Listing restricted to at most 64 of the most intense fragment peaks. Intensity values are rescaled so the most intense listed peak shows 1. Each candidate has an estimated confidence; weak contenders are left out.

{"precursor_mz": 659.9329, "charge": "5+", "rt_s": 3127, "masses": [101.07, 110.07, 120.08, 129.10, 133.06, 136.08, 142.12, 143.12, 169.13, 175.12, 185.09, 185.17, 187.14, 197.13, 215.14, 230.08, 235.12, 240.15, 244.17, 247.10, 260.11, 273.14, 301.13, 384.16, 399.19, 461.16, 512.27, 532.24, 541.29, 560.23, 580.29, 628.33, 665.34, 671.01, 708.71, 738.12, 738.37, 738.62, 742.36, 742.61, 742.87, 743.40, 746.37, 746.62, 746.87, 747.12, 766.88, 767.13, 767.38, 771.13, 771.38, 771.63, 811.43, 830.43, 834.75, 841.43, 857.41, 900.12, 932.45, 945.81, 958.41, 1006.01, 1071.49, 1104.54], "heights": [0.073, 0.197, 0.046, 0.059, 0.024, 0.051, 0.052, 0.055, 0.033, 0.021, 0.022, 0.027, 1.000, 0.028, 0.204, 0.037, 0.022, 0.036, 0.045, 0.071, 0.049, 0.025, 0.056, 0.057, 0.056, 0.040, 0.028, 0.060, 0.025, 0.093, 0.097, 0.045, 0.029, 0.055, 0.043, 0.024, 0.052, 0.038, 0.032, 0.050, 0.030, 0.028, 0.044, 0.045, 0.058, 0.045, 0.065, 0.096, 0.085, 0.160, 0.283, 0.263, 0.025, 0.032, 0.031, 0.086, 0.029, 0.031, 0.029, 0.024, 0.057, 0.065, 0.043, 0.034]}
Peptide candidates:
1) TIVC(+57.02)YHPSVDIPYEHTKPIPRPDPVHNN (high)
Modifications: carbamidomethylation on C4
Calculated monoisotopic mass: 3294.6244 Da
Source protein: Large ribosomal subunit protein mL42 (MRPL42, Q9Y6G3)
Location: 57-84
Organism: Homo sapiens
Measured neutral mass: 3294.628 Da
Peak annotations: 187.14 [a2]; 215.14 [b2]; 110.07 [Imm-H]; 580.29 [y5]; 560.23 [int(VC(+57.02)YH)]; 841.43 [y22+++]; 247.10 [y2]; 1006.01 [y17++]; 384.16 [y3]; 301.13 [int(YH)]; 399.19 [int(PSVD)]; 671.01 [y17+++]; 136.08 [Imm-Y]; 260.11 [int(VC(+57.02))]; 628.33 [y11++]; 708.71 [y18+++]; 461.16 [int(C(+57.02)YH)]; 230.08 [y2-NH3]; 197.13 [b2-H2O]; 512.27 [int(PSVDI)]; 541.29 [y14+++]; 273.14 [int(YH-CO)]; 811.43 [y14++]; 133.06 [y1]; 235.12 [int(HP)]; 185.09 [int(PS)]

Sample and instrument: Sampled organism(s): Homo sapiens. Conditions of this sample: material: bladder tissue; method: LC-MS/MS, Q Exactive HF. Spectra were acquired by HCD fragmentation.